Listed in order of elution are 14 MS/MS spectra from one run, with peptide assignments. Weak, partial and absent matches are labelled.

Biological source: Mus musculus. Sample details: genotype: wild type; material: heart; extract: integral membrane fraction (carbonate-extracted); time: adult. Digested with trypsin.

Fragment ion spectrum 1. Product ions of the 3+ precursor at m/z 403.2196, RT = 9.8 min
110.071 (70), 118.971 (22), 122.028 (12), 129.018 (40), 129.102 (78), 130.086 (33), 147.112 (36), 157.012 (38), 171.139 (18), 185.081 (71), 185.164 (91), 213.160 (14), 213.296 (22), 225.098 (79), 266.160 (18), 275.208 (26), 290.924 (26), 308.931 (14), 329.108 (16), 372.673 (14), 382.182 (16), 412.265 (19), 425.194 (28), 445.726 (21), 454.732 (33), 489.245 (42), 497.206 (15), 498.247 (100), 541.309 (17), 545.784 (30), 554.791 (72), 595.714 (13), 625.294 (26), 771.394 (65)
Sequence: VLSHTEEHKK - 0.99
Calculated monoisotopic mass: 1206.6357 Da; Protein's organism: Mus musculus
Marked peaks: 110.071 = Imm-H, 129.102 = y1-H2O, 130.086 = y1-NH3, 147.112 = y1, 185.164 = a2, 213.160 = b2, 225.098 = internal SH, 266.160 = internal HK, 275.208 = y2, 412.265 = y3, 445.726 = y7-H2O++, 454.732 = y7++, 489.245 = y8-H2O++, 498.247 = y8++, 541.309 = y4, 545.784 = y9-H2O++, 554.791 = y9++, 771.394 = y6

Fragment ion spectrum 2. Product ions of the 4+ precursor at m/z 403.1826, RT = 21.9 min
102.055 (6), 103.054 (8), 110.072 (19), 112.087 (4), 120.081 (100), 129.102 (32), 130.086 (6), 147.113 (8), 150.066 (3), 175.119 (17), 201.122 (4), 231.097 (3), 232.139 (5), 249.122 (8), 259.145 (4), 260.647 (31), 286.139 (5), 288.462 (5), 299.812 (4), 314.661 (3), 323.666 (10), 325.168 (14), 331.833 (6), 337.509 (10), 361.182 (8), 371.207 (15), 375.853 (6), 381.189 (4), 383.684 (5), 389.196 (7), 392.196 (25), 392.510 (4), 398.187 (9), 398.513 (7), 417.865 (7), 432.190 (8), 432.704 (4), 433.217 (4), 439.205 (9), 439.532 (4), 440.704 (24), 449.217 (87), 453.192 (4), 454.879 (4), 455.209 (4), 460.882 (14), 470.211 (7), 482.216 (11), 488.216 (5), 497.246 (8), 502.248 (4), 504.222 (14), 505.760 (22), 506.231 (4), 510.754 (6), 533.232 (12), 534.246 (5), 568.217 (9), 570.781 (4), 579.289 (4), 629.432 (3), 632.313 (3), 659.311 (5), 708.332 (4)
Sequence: FEEHKNEKDM(ox)MR - 0.55; else FEEHKNEKDMM(ox)R - 0.45
Same sequence; the site is what is uncertain.
Protein's organism: Mus musculus
Marked peaks, assuming the first: 102.055 = Imm-E, 110.072 = Imm-H, 112.087 = Imm-R-NH3, 120.081 = Imm-F, 175.119 = y1, 249.122 = a2, 389.196 = y3-CH4SO, 453.192 = y3, 470.211 = y7++, 488.216 = y11+++, 502.248 = y8-CH4SO++, 504.222 = y4-CH4SO, 534.246 = y8++, 568.217 = y4, 632.313 = y5-CH4SO

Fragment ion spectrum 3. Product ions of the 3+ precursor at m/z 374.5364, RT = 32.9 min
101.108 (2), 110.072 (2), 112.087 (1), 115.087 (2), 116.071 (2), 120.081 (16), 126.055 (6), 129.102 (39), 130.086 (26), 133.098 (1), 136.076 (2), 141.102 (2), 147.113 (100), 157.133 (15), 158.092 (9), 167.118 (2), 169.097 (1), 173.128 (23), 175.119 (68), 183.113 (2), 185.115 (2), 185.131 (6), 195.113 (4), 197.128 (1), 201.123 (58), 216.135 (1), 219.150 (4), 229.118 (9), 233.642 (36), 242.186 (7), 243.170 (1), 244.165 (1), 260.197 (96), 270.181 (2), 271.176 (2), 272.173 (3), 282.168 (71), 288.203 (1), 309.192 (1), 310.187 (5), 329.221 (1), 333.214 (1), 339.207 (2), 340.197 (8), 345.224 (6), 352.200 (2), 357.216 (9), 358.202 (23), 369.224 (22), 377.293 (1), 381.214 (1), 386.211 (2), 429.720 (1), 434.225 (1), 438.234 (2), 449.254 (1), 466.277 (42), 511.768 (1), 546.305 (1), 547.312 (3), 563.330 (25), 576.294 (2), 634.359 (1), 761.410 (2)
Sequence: VFNGKDNISK - 0.98
Calculated monoisotopic mass: 1120.5877 Da; Protein's organism: Mus musculus
Marked peaks: 101.108 = Imm-K, 120.081 = Imm-F, 129.102 = y1-H2O, 130.086 = y1-NH3, 147.113 = y1, 216.135 = y2-H2O, 219.150 = a2, 329.221 = y3-H2O, 381.214 = y7++, 429.720 = y8-NH3++, 438.234 = y8++, 511.768 = y9++, 546.305 = b5, 576.294 = y5, 761.410 = y7

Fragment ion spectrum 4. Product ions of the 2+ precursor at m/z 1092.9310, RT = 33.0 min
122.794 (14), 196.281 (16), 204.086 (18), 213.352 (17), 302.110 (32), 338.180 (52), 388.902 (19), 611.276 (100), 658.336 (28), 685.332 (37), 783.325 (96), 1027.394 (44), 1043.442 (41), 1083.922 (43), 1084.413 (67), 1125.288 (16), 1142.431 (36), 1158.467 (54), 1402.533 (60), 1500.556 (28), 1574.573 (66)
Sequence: VQGREDENDDEDGDSGEYR - 0.90
Calculated monoisotopic mass: 2183.8475 Da; Protein's organism: Mus musculus
Marked peaks: 338.180 = y2, 611.276 = y5, 685.332 = b6, 783.325 = y7, 1027.394 = y9, 1043.442 = b9, 1083.922 = precursor-H2O++, 1084.413 = precursor-NH3++, 1142.431 = y10, 1158.467 = b10, 1402.533 = b12, 1500.556 = y13, 1574.573 = b14

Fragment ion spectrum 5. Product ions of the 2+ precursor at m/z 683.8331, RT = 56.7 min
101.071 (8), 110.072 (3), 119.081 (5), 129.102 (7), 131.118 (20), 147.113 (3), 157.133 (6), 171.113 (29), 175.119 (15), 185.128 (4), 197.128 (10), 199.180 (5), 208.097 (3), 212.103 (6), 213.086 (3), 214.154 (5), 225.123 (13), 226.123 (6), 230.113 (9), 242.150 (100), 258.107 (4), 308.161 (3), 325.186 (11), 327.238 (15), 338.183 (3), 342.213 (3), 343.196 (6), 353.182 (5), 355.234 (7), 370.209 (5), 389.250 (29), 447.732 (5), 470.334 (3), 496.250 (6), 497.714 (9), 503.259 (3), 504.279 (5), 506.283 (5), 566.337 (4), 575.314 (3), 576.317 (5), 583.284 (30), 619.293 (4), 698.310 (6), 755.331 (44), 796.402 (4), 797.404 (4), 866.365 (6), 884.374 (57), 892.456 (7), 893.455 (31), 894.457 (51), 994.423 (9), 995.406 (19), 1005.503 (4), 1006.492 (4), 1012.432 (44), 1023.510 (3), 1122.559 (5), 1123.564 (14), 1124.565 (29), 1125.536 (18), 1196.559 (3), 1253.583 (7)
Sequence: LGALQEGDSGTYR - 0.99
Calculated monoisotopic mass: 1365.6525 Da; Protein's organism: Mus musculus
Marked peaks: 101.071 = Imm-Q, 157.133 = internal AL-CO, 171.113 = b2, 175.119 = y1, 185.128 = internal AL, 214.154 = a3, 230.113 = internal QE-CO, 242.150 = b3, 258.107 = internal QE, 327.238 = a4, 338.183 = y2, 355.234 = b4, 370.209 = internal GALQ, 496.250 = y4, 497.714 = y9-H2O++, 583.284 = y5, 698.310 = y6, 755.331 = y7, 866.365 = y8-H2O, 884.374 = y8, 994.423 = y9-H2O, 995.406 = y9-NH3, 1012.432 = y9, 1196.559 = y11, 1253.583 = y12

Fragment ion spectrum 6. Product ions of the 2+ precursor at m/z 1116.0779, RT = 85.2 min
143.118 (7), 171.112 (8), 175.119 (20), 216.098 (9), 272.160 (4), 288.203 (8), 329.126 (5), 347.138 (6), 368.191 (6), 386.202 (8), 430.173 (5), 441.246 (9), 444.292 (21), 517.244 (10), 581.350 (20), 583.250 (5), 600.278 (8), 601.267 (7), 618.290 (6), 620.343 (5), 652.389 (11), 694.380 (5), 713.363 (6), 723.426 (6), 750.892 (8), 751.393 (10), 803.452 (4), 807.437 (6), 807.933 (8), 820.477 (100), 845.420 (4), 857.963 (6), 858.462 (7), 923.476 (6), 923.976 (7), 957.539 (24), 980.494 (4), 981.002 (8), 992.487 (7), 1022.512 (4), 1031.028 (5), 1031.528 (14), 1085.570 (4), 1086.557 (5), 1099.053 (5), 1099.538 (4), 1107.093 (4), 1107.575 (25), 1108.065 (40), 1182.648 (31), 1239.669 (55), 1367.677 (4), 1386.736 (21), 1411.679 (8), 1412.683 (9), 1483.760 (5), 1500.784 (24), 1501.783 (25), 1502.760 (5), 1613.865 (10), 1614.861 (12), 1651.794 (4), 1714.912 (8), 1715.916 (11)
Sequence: AVTNMTLNFGPQHPAAHGVLR - 0.99
Calculated monoisotopic mass: 2230.1429 Da; Protein's organism: Mus musculus
Marked peaks: 143.118 = a2, 171.112 = b2, 175.119 = y1, 216.098 = internal TN, 272.160 = b3, 288.203 = y2, 329.126 = internal TNM-H2O, 347.138 = internal TNM, 368.191 = b4-H2O, 386.202 = b4, 444.292 = y4, 517.244 = b5, 581.350 = y5, 600.278 = b6-H2O, 601.267 = b6-NH3, 618.290 = b6, 620.343 = y12++, 652.389 = y6, 713.363 = b7-H2O, 723.426 = y7, 750.892 = y14++, 751.393 = y14++ isotope, 803.452 = y8-NH3, 807.437 = y15++, 807.933 = y15++ isotope, 820.477 = y8, 845.420 = b8, 857.963 = y16++, 858.462 = y16++ isotope, 923.476 = y17++, 923.976 = y17++ isotope, 957.539 = y9, 980.494 = y18++, 981.002 = y18++ isotope, 992.487 = b9, 1022.512 = y19-NH3++, 1031.028 = y19++, 1107.575 = precursor-NH3++, 1182.648 = y11, 1239.669 = y12, 1386.736 = y13, 1411.679 = b13, 1412.683 = b13 isotope, 1483.760 = y14-NH3, 1500.784 = y14, 1501.783 = y14 isotope, 1613.865 = y15, 1614.861 = y15 isotope, 1714.912 = y16, 1715.916 = y16 isotope

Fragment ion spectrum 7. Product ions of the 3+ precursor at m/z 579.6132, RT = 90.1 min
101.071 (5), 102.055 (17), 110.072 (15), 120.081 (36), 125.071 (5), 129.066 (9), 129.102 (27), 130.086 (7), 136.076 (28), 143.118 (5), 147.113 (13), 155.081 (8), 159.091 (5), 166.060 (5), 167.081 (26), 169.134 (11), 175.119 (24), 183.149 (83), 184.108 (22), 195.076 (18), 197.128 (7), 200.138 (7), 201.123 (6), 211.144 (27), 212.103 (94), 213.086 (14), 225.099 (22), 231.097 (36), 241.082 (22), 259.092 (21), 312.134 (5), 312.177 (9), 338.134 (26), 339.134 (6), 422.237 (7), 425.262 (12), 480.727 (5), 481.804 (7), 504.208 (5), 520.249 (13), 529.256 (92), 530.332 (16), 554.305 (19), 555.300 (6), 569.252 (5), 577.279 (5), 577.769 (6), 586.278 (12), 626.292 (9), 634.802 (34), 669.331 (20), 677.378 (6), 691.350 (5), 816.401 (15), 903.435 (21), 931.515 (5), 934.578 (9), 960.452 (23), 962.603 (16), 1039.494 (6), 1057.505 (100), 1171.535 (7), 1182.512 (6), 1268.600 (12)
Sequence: EEPLPNPGSFDELHR - 0.99
Calculated monoisotopic mass: 1735.8166 Da; Protein's organism: Mus musculus
Marked peaks: 102.055 = a1, 110.072 = Imm-H, 120.081 = Imm-F, 155.081 = internal PG, 175.119 = y1, 183.149 = internal PL-CO, 184.108 = internal PN-CO, 211.144 = internal PL, 212.103 = internal PN, 231.097 = a2, 241.082 = b2-H2O, 259.092 = b2, 312.177 = y2, 338.134 = b3-H2O, 422.237 = internal PLPN, 425.262 = y3, 480.727 = y8++, 504.208 = internal PGSFD, 520.249 = y9-H2O++, 529.256 = y9++, 554.305 = y4, 577.279 = y10-H2O++, 577.769 = y10-NH3++, 586.278 = y10++, 626.292 = y11-NH3++, 634.802 = y11++, 669.331 = y5, 691.350 = y12++, 816.401 = y6, 903.435 = y7, 960.452 = y8, 1039.494 = y9-H2O, 1057.505 = y9, 1268.600 = y11

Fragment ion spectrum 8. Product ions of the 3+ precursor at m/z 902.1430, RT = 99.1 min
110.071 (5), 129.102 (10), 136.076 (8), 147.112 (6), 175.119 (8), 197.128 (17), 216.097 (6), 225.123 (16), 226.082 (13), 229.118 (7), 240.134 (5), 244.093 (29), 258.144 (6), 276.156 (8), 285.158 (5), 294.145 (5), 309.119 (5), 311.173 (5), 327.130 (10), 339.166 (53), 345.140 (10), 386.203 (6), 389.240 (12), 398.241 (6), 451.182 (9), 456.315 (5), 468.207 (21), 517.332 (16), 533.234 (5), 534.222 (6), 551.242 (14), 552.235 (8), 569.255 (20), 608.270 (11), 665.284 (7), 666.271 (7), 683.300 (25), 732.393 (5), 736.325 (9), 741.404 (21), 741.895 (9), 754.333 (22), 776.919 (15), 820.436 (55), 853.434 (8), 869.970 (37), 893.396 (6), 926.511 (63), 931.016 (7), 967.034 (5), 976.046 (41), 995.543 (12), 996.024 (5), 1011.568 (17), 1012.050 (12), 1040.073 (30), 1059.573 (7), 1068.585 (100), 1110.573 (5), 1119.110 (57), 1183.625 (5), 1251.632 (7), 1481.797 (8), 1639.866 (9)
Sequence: (pyro)-QLNETGGAVLVSAPIRPEEQDKLEK - 0.99
Calculated monoisotopic mass: 2703.4079 Da; Protein's organism: Mus musculus
Marked peaks: 129.102 = y1-H2O, 147.112 = y1, 197.128 = a2, 216.097 = internal TGG, 225.123 = b2, 226.082 = internal NE-H2O, 244.093 = internal NE, 258.144 = y2-H2O, 276.156 = y2, 285.158 = internal GGAV, 311.173 = a3, 327.130 = internal NET-H2O, 339.166 = b3, 345.140 = internal NET, 389.240 = y3, 451.182 = b4-NH3, 468.207 = b4, 517.332 = y4, 551.242 = b5-H2O, 552.235 = b5-NH3, 569.255 = b5, 608.270 = b6-H2O, 665.284 = b7-H2O, 666.271 = b7-NH3, 683.300 = b7, 732.393 = y12-H2O++, 736.325 = b8-H2O, 741.404 = y12++, 754.333 = b8, 776.919 = y13++, 820.436 = y14++, 869.970 = y15++, 926.511 = y16++, 967.034 = y17-H2O++, 976.046 = y17++, 1011.568 = y18++, 1040.073 = y19++, 1059.573 = y20-H2O++, 1068.585 = y20++, 1119.110 = y21++, 1183.625 = y22++, 1481.797 = y12, 1639.866 = y14

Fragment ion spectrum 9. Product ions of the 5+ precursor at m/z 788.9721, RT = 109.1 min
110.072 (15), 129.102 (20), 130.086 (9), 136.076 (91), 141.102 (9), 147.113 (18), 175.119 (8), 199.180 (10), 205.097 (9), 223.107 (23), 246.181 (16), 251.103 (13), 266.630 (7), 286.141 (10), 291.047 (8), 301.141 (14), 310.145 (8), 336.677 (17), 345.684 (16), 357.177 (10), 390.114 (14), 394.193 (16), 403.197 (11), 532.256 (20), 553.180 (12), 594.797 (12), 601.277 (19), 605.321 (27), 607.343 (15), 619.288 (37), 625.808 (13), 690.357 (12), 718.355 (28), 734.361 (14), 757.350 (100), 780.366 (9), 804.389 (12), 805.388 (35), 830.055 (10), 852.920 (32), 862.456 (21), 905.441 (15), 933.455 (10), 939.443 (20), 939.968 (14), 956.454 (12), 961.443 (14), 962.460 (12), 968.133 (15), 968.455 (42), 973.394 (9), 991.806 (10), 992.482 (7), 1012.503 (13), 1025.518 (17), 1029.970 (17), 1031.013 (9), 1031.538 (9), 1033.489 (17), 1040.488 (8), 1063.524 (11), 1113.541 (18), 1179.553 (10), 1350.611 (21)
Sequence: REVM(ox)SVSYASTNLEWLHGC(cam)PPPYHTFEEPTYVK - 0.99
Calculated monoisotopic mass: 3939.8236 Da
Marked peaks: 110.072 = Imm-H, 129.102 = y1-H2O, 130.086 = y1-NH3, 136.076 = Imm-Y, 147.113 = y1, 223.107 = internal SY-CO, 246.181 = y2, 251.103 = internal SY, 266.630 = b4++, 301.141 = b5-H2O++, 310.145 = b5++, 357.177 = internal NLE, 394.193 = b7-H2O++, 403.197 = b7++, 532.256 = b4, 601.277 = b5-H2O, 607.343 = y5, 619.288 = b5, 625.808 = y10++, 690.357 = a6, 718.355 = b6, 804.389 = y13++, 805.388 = b7, 852.920 = y14++, 905.441 = y22+++, 933.455 = b16-NH3++, 961.443 = y16++, 968.133 = y24+++, 968.455 = b8, 991.806 = y25+++, 1012.503 = y8, 1029.970 = y17++, 1113.541 = y9, 1179.553 = y19++

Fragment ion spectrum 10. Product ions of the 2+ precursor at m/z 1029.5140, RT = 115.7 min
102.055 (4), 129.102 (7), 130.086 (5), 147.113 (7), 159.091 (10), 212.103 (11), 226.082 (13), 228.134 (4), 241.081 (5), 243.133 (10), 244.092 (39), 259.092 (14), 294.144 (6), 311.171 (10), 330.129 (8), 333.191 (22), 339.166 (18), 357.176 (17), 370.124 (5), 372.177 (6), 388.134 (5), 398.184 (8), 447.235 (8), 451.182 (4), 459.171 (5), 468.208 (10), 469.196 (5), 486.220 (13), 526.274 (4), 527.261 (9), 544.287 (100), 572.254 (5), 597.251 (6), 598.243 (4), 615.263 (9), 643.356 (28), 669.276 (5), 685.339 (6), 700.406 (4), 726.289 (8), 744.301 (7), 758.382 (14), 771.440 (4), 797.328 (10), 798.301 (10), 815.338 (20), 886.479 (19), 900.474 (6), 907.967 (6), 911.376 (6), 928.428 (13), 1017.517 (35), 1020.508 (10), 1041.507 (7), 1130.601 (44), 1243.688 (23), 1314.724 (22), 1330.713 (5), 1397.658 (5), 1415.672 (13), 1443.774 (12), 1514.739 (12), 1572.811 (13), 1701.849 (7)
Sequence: ENLEEEAIIMKDVPNWK - 0.99
Calculated monoisotopic mass: 2057.0139 Da; Protein's organism: Mus musculus
Marked peaks: 102.055 = a1, 129.102 = y1-H2O, 130.086 = y1-NH3, 147.113 = y1, 159.091 = Imm-W, 212.103 = internal PN, 226.082 = b2-H2O, 228.134 = internal NL, 241.081 = internal EE-H2O, 243.133 = internal LE, 244.092 = b2, 259.092 = internal EE, 311.171 = internal VPN, 330.129 = internal EEA, 333.191 = y2, 339.166 = b3-H2O, 357.176 = b3, 370.124 = internal EEE-H2O, 372.177 = internal LEE, 388.134 = internal EEE, 398.184 = internal PNW, 447.235 = y3, 459.171 = internal EEEA, 468.208 = b4-H2O, 469.196 = b4-NH3, 486.220 = b4, 526.274 = y4-H2O, 527.261 = y4-NH3, 544.287 = y4, 597.251 = b5-H2O, 615.263 = b5, 643.356 = y5, 726.289 = b6-H2O, 744.301 = b6, 758.382 = y6, 797.328 = b7-H2O, 815.338 = b7, 886.479 = y7, 907.967 = y15++, 928.428 = b8, 1017.517 = y8, 1020.508 = precursor-H2O++, 1041.507 = b9, 1130.601 = y9, 1243.688 = y10, 1314.724 = y11, 1397.658 = b12-H2O, 1415.672 = b12, 1443.774 = y12, 1514.739 = b13, 1572.811 = y13, 1701.849 = y14

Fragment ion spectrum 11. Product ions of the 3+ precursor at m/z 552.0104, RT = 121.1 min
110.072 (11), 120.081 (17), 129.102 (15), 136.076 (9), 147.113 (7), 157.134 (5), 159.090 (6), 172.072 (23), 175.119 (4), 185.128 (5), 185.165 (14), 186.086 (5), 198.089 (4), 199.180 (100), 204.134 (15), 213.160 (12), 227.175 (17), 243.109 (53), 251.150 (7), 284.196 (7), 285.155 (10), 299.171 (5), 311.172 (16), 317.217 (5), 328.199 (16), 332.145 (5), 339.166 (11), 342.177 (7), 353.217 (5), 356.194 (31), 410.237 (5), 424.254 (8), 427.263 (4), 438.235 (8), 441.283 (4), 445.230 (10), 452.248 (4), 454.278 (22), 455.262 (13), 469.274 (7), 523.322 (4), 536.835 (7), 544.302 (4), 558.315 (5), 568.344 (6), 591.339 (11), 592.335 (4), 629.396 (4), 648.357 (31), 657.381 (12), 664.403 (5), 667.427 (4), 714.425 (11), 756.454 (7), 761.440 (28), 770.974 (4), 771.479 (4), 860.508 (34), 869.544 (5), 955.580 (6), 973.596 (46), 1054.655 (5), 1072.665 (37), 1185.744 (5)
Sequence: LLGNAIVIVLGHHLGK - 0.99
Calculated monoisotopic mass: 1653.0090 Da
Marked peaks: 110.072 = Imm-H, 129.102 = y1-H2O, 147.113 = y1, 157.134 = internal AI-CO, 172.072 = internal GN, 185.128 = internal AI, 185.165 = internal IV-CO, 186.086 = internal NA, 199.180 = a2, 204.134 = y2, 213.160 = internal IV, 227.175 = b2, 243.109 = internal GNA, 251.150 = internal HL, 284.196 = b3, 285.155 = internal LGN, 299.171 = internal NAI, 317.217 = y3, 332.145 = internal GHH, 356.194 = internal LGNA, 441.283 = a5, 445.230 = internal LGHH, 452.248 = b5-NH3, 454.278 = y4, 469.274 = b5, 536.835 = y10++, 591.339 = y5, 648.357 = y6, 664.403 = b7-NH3, 714.425 = y14++, 761.440 = y7, 770.974 = y15++, 771.479 = y15++ isotope, 860.508 = y8, 973.596 = y9, 1072.665 = y10, 1185.744 = y11

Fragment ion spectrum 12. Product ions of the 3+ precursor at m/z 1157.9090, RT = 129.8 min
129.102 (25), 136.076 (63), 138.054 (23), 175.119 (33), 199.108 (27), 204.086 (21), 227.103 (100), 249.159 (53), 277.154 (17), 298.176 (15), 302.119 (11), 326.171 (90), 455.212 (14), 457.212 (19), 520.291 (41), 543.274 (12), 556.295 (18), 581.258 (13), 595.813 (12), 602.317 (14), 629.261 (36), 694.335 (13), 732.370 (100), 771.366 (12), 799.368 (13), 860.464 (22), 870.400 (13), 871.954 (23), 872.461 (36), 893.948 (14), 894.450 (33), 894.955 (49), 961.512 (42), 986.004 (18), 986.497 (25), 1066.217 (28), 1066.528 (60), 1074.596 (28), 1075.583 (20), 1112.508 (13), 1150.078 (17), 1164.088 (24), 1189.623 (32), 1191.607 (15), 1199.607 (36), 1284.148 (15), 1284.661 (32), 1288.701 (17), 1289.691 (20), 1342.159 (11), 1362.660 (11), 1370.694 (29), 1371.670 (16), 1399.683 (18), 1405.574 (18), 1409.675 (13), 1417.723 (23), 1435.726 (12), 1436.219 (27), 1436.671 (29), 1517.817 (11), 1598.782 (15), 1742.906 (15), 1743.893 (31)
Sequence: YLPEVMGDGLANQINNPEVEVDITKPDMTIR - 0.90
Calculated monoisotopic mass: 3470.7062 Da; Protein's organism: Mus musculus
Marked peaks: 136.076 = Imm-Y, 175.119 = y1, 249.159 = a2, 277.154 = b2, 326.171 = internal PEV, 455.212 = internal PEVE, 457.212 = internal PEVM, 520.291 = y4, 602.317 = b5, 629.261 = internal PEVMGD, 732.370 = y6, 860.464 = y7, 871.954 = y15++, 872.461 = y15++ isotope, 961.512 = y8, 986.004 = y17++, 1074.596 = y9, 1189.623 = y10, 1284.148 = y23++, 1288.701 = y11, 1370.694 = b25++, 1417.723 = y12, 1742.906 = y15

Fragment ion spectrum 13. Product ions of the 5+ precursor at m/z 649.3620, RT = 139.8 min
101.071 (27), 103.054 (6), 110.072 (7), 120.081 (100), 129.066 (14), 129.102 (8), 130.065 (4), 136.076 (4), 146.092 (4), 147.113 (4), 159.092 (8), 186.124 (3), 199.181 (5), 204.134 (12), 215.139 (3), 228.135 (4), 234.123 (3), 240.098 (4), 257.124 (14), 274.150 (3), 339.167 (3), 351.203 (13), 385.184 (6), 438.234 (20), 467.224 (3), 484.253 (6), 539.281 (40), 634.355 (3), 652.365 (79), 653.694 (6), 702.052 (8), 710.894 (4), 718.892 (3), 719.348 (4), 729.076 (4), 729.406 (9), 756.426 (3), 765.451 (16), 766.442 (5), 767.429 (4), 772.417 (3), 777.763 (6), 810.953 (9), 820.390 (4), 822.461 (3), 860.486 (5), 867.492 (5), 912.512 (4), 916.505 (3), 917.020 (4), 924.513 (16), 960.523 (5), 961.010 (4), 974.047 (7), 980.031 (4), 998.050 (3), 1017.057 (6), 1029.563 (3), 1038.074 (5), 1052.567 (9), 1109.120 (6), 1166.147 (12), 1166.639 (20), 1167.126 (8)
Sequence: GAQQVSNLIHSLGLNHHLIALNFIITSFGK - 0.99
Calculated monoisotopic mass: 3241.7724 Da; Protein's organism: Mus musculus
Marked peaks: 101.071 = a2, 110.072 = Imm-H, 120.081 = Imm-F, 129.066 = b2, 129.102 = y1-H2O, 147.113 = y1, 186.124 = y2-H2O, 204.134 = y2, 215.139 = internal IT, 228.135 = internal QV, 240.098 = b3-NH3, 257.124 = b3, 351.203 = y3, 385.184 = b4, 438.234 = y4, 467.224 = b5-NH3, 484.253 = b5, 539.281 = y5, 634.355 = y6-H2O, 652.365 = y6, 702.052 = b20+++, 765.451 = y7, 777.763 = b22+++, 912.512 = y8, 960.523 = b18++, 998.050 = y18++, 1017.057 = b19++, 1052.567 = b20++, 1109.120 = b21++, 1166.147 = b22++, 1166.639 = y21++

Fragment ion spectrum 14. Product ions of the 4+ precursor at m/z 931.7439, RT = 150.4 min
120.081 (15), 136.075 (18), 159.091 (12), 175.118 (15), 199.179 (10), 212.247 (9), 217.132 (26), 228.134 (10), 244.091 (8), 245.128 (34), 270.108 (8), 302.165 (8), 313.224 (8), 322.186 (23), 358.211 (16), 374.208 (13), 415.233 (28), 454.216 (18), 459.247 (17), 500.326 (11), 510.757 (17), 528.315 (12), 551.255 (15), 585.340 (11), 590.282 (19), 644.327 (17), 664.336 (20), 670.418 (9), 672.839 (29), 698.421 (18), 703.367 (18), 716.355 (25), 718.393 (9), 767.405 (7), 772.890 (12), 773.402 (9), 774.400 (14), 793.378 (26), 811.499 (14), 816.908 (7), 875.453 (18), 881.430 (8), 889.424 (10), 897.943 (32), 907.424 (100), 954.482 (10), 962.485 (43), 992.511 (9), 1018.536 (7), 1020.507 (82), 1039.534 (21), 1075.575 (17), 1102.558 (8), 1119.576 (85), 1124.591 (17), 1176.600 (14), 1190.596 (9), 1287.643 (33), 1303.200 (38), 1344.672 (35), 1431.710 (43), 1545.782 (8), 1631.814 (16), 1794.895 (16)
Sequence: AHLNDLENIVPFLGIGLLYSLSGPDLSTALMHFR - 0.99
Calculated monoisotopic mass: 3722.9494 Da; Protein's organism: Mus musculus
Marked peaks: 120.081 = Imm-F, 136.075 = Imm-Y, 175.118 = y1, 217.132 = internal PF-CO, 228.134 = internal LN, 244.091 = internal EN, 245.128 = internal PF, 270.108 = internal GPD, 322.186 = b3, 358.211 = internal PFL, 415.233 = internal PFLG, 454.216 = b8++, 459.247 = y3, 510.757 = b9++, 528.315 = internal PFLGI, 551.255 = b5, 585.340 = internal PFLGIG, 590.282 = y4, 644.327 = y11++, 664.336 = b6, 672.839 = y12++, 703.367 = y5, 716.355 = y13++, 767.405 = b14++, 772.890 = y14++, 774.400 = y6, 793.378 = b7, 875.453 = y7, 897.943 = y16++, 907.424 = b8, 954.482 = y17++, 962.485 = y8, 992.511 = a9, 1020.507 = b9, 1039.534 = y19++, 1075.575 = y9, 1102.558 = b10-NH3, 1119.576 = b10, 1124.591 = y21++, 1190.596 = y10, 1287.643 = y11, 1303.200 = y24++, 1344.672 = y12, 1431.710 = y13, 1631.814 = y15, 1794.895 = y16